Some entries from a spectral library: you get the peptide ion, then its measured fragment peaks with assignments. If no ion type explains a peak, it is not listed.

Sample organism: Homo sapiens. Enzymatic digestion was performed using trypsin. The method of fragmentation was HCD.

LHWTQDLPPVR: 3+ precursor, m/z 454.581
110.071 = 5 <immonium H>
159.091 = 3 <immonium W>
169.133 = 4 <int. PV-CO>
175.118 = 17 <y1>
197.128 = 4 <int. PV>
223.154 = 1 <a2>
234.649 = 22 <y4²⁺>
244.092 = 3 <int. QD>
251.149 = 21 <b2>
257.158 = 1 <y2-NH3>
274.187 = 2 <y2>
288.133 = 1 <int. WT>
294.180 = 1 <int. PPV>
324.143 = 1 <int. HW>
353.227 = 2 <y3-H2O>
354.212 = 4 <y3-NH3>
371.238 = 32 <y3>
437.228 = 13 <b3>
450.281 = 6 <y4-H2O>
451.266 = 8 <y4-NH3>
468.291 = 100 <y4>
520.264 = 3 <b4-H2O>
531.217 = 6 <int. WTQD>
538.275 = 4 <b4>
581.374 = 5 <y5>
666.334 = 3 <b5>
696.399 = 3 <y6>
763.349 = 1 <b6-H2O>
781.357 = 16 <b6>
Confidence in the match: 99%

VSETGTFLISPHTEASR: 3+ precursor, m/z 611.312
120.081 = 16 <immonium F>
159.113 = 24 <a2>
169.097 = 12 <b2-H2O>
175.119 = 6 <y1>
187.108 = 27 <b2>
189.086 = 10 <int. SE-CO>
199.070 = 7 <int. SE-H2O>
217.082 = 11 <int. SE>
233.166 = 5 <int. FL-CO>
249.123 = 7 <int. TF>
260.123 = 3 <int. TGT>
261.159 = 6 <int. FL>
288.132 = 7 <int. GTF-H2O>
298.139 = 18 <b3-H2O>
300.119 = 5 <int. SET-H2O>
306.144 = 6 <int. GTF>
318.129 = 6 <int. SET>
333.187 = 6 <y3>
350.673 = 21 <y6²⁺>
390.190 = 3 <y7-H2O²⁺>
399.197 = 21 <y7²⁺>
419.226 = 8 <int. GTFL>
442.713 = 19 <y8²⁺>
499.257 = 14 <y9²⁺>
555.801 = 21 <y10²⁺>
563.276 = 15 <y5>
629.334 = 17 <y11²⁺>
679.857 = 8 <y12²⁺>
699.358 = 3 <y13-H2O²⁺>
700.339 = 10 <y6>
708.367 = 18 <y13²⁺>
758.893 = 16 <y14²⁺>
797.389 = 69 <y7>
814.410 = 6 <y15-H2O²⁺>
823.410 = 7 <y15²⁺>
858.412 = 5 <y16-NH3²⁺>
866.926 = 7 <y16²⁺>
867.425 = 12 <y16²⁺ iso1>
884.421 = 100 <y8>
997.505 = 63 <y9>
1110.589 = 27 <y10>
1257.664 = 13 <y11>
Confidence in the match: 99%